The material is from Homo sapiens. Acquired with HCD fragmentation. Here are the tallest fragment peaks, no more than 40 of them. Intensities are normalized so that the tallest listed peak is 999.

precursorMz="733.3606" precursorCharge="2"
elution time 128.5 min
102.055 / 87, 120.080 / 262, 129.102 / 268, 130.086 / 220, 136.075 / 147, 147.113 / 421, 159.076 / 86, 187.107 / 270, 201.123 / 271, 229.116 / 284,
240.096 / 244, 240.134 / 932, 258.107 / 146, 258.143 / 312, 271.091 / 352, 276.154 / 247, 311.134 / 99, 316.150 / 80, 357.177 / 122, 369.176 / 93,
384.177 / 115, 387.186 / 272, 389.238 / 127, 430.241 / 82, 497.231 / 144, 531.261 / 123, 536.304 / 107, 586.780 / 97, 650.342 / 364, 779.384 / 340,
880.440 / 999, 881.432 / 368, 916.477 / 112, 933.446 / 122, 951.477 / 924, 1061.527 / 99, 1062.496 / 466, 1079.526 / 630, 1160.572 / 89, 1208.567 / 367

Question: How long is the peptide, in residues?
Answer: 13 amino acid residues.

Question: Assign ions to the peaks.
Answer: immonium E at 102.06, immonium F at 120.08, y1-H2O+ at 129.10, y1-NH3+ at 130.09, y1+ at 147.11, b2+ at 159.08, int(SV) at 187.11, int(VE-CO) at 201.12, int(VE) at 229.12, int(EQ-H2O) at 240.10, b3-H2O+ at 240.13, int(EQ) at 258.11, b3+ at 258.14, y2+ at 276.15, int(SVE) at 316.15, int(VEQ) at 357.18, b4-H2O+ at 369.18, b4+ at 387.19, y3+ at 389.24, b5-H2O+ at 497.23, y9-H2O++ at 531.26, y4+ at 536.30, y5+ at 650.34, y6+ at 779.38, y7+ at 880.44, y8-H2O+ at 933.45, y8+ at 951.48, y9-H2O+ at 1061.53, y9-NH3+ at 1062.50, y9+ at 1079.53, y10+ at 1208.57

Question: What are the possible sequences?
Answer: ASVEQATQ[Deamidated]NFLEK
Assignment confidence: 0.90
Other candidates: ASVEQATQN[Deamidated]FLEK (0.10)
The fragments leave the site open.

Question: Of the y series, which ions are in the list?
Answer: y1, y2, y3, y4, y5, y6, y7, y8, y9 and y10.